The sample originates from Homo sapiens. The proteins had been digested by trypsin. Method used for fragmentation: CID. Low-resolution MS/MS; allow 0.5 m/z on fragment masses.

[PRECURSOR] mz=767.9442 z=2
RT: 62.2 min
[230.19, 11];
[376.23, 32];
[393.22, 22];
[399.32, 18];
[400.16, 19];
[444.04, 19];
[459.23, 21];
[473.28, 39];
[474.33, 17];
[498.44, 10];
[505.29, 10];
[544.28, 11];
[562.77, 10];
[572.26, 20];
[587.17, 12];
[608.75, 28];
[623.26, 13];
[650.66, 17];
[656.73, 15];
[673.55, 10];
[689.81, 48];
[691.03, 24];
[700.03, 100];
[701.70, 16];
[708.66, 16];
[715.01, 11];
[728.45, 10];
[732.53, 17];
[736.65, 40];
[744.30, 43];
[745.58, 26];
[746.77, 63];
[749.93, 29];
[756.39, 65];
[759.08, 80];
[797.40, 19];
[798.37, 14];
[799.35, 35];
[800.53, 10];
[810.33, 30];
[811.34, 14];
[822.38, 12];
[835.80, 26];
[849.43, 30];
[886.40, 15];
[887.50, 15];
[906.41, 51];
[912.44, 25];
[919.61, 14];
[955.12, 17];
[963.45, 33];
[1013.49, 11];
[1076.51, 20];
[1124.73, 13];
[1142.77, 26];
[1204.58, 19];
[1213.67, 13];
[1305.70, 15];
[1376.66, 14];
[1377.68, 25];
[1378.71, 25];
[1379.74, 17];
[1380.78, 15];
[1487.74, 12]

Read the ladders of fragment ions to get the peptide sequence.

A neutral mass of 1533.874 Da follows from the precursor at m/z 767.9442 with charge 2+.

Start at 19.018 (water plus a proton) and follow the y series from the C-terminus:
y(n) 393.22: +374.20 = an unassigned stretch
y(n) 623.26: +230.04 = perhaps D + D, or E + T, or M + V (order unknown)
y(n) 736.65: +113.39 = L/I
y(n) 963.45: +226.80 = perhaps A + R, or L/I + N, or Q + V (order unknown)
y(n) 1076.51: +113.06 = L/I
y(n) 1204.58: +128.07 = Q
From the last y ion to the intact peptide (MH+): 330.30 = T with the terminal +229.16

Series: b; read from: N-terminus; start: a proton (1.007):
b2 459.23: +458.22 = perhaps D + N, or Q + T, after taking off the terminal +229.16 (order unknown)
b3 572.26: +113.03 = L/I
b5 799.35: +227.09 = perhaps A + R, or L/I + N, or Q + V (order unknown)
b6 912.44: +113.09 = L/I
b7 1013.49: +101.05 = T
b8 1142.77: +129.28 = E
b9 1213.67: +70.90 = A
Step from the final b ion to the whole peptide (MH+ - H2O): 303.20 = perhaps F + R, or M(+15.99) + R (order unknown)

Result: (tmt)-TQL[gap 227.09]LTEA[gap 303.20], incomplete where a mass is shown. L stands for leucine or isoleucine, which have the same mass.

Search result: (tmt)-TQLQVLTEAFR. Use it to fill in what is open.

The gap of 227.09 is QV, calculated 227.127.
The gap of 303.20 is FR, calculated 303.170.
Whole peptide: calculated 1533.872 Da, measured 1533.874.

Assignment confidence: confident
Fragment annotation: prec-H2O^2 at 759.08 | y6 at 736.65 | b5 at 799.35 | y8 at 963.45 | b8 at 1142.77 | b6 at 912.44 | y3 at 393.22 | b2 at 459.23 | y9 at 1076.51 | b3 at 572.26 | y10 at 1204.58 | b8-H2O at 1124.73 | b9 at 1213.67 | y5 at 623.26 | b7 at 1013.49 | a3 at 544.28 | y4-NH3 at 505.29 | b5 isotope at 800.53